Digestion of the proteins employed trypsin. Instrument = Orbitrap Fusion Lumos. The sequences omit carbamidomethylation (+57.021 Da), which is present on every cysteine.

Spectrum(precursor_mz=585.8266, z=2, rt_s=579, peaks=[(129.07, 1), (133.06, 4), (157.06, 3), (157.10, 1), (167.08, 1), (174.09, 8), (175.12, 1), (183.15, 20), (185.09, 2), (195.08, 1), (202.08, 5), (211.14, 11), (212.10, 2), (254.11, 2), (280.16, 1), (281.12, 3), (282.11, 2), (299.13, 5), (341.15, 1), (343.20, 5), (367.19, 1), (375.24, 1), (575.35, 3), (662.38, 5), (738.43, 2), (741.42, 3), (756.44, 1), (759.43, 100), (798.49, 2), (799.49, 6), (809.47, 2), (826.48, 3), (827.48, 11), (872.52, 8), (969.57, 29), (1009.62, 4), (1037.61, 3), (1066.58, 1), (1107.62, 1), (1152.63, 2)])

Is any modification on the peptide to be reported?
No modification to report.

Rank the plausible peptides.
NSPLPSSIISR
Estimated confidence: confident, 99%

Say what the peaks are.
mz,ion
157.10,internal SP-CO
167.08,internal SP-H2O
174.09,a2
175.12,y1
183.15,internal PL-CO
185.09,internal SP
202.08,b2
211.14,internal PL
281.12,b3-H2O
282.11,b3-NH3
299.13,b3
375.24,y3
575.35,y5
662.38,y6
759.43,y7
872.52,y8
969.57,y9

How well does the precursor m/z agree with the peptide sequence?
The error is -1.5 ppm, given a calculated m/z of 585.8275.

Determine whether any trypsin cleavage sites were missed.
No, none.

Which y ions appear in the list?
y1, y3, y5, y6, y7, y8 and y9.